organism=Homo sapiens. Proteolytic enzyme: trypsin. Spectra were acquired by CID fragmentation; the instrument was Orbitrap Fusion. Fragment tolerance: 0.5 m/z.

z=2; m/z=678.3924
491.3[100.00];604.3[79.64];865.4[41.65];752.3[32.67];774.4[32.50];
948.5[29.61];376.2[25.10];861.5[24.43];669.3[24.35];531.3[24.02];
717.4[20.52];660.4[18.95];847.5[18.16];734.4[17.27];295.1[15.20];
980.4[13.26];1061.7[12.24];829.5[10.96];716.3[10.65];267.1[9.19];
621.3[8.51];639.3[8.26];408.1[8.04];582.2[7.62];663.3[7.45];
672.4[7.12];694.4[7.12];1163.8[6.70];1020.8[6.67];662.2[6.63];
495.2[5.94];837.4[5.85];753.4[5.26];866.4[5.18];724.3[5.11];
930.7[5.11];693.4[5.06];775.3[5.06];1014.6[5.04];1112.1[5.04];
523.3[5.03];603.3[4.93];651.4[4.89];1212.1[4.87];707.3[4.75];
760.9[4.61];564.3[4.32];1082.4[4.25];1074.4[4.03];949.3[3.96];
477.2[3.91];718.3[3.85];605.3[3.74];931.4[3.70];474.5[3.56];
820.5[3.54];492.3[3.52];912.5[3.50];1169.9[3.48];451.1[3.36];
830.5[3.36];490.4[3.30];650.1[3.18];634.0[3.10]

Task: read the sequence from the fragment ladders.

Converting the precursor at m/z 678.3924 (2+) to neutral mass gives 1354.770 Da.

In the y series, reading runs from the C-terminus and begins at water plus a proton (19.018):
y1 376.2: +357.2 = K(+229.16)
y2 491.3: +115.1 = D
y3 604.3: +113.0 = L/I
y4 717.4: +113.1 = L/I
y5 774.4: +57.0 = G
y6 861.5: +87.1 = S
y7 948.5: +87.0 = S
y8 1061.7: +113.2 = L/I
From the final y ion to the whole peptide (MH+): 294.1 = possibly F + F, or F + M(+15.99), or M + Y, or M(+15.99) + M(+15.99)

b ions: N-terminus first, starting mass one proton (1.007):
b2 295.1: +294.1 = possibly F + F, or F + M(+15.99), or M + Y, or M(+15.99) + M(+15.99)
b3 408.1: +113.0 = L/I
b4 495.2: +87.1 = S
b5 582.2: +87.0 = S
b6 639.3: +57.1 = G
b7 752.3: +113.0 = L/I
b8 865.4: +113.1 = L/I
b9 980.4: +115.0 = D
Delta mass, final b ion to full peptide (MH+ minus water): 357.4 = K(+229.16)

From these steps alone: (294.1 Da)LSSGLLDK(+229.16). Read L as L or I.

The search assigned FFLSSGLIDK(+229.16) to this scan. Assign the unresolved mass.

- FF: calculated 294.137, observed 294.1
Calculated mass 1354.770 Da; observed 1354.770 Da.

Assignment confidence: 0.99
Fragment matches: {"y_1": 376.2, "y_2": 491.3, "y_3": 604.3, "y_4": 717.4, "y_5": 774.4, "y_6": 861.5, "y_7": 948.5, "y_8": 1061.7, "y_8(2+)": 531.3, "b_2": 295.1, "b_3": 408.1, "b_4": 495.2, "b_5": 582.2, "b_6": 639.3, "b_7": 752.3, "b_8": 865.4, "b_9": 980.4, "b_4-18": 477.2, "b_5-18": 564.3, "b_6-18": 621.3, "b_7-18": 734.4, "b_8-18": 847.5, "a_2": 267.1, "a_7": 724.3, "parent-18(2+)": 669.3, "y_2 isotope": 492.3, "y_3 isotope": 605.3, "y_4 isotope": 718.3, "b_7 isotope": 753.4, "y_5 isotope": 775.3, "b_8 isotope": 866.4, "y_7 isotope": 949.3}